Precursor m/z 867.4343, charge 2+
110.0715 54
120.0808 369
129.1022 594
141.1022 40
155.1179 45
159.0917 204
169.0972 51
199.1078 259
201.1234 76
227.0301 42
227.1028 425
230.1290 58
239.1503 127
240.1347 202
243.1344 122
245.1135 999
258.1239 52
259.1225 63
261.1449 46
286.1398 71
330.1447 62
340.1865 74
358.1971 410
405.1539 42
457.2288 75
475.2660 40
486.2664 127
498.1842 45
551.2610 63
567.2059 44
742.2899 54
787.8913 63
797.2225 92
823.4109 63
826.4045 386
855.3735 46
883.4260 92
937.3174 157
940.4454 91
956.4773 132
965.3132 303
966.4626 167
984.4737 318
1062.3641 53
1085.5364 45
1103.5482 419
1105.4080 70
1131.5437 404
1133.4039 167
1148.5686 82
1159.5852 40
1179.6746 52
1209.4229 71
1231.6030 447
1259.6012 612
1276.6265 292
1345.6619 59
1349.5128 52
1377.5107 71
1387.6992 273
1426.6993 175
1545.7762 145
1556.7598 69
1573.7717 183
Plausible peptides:
1. VETRPAGDGTFQKWAA (confidence 99%)
Formula: C77H116N22O24 | Mass error: +0.4 ppm | Matched intensity: 42% | Backbone bonds with an ion: 8 of 15 | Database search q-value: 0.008
Peak assignments:
475.2660  y4
486.2664  b4
826.4045  b8
883.4260  b9
984.4737  b10
1131.5437  b11
1259.6012  b12
1387.6992  b13
1573.7717  b14
966.4626  b10-H2O
1556.7598  b14-NH3
201.1234  a2
956.4773  a10
1103.5482  a11
1231.6030  a12
1545.7762  a14
120.0808  imm(F)
159.0917  imm(W)

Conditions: Derived from Homo sapiens. Conditions of this sample: material: lung tumor tissue; clinical group: non-small cell lung carcinoma; extract: MHC class I immunoprecipitation (W6/32), eluted peptides. These peptides were analyzed without prior protease digestion. What were the spectra measured on? orbitrap.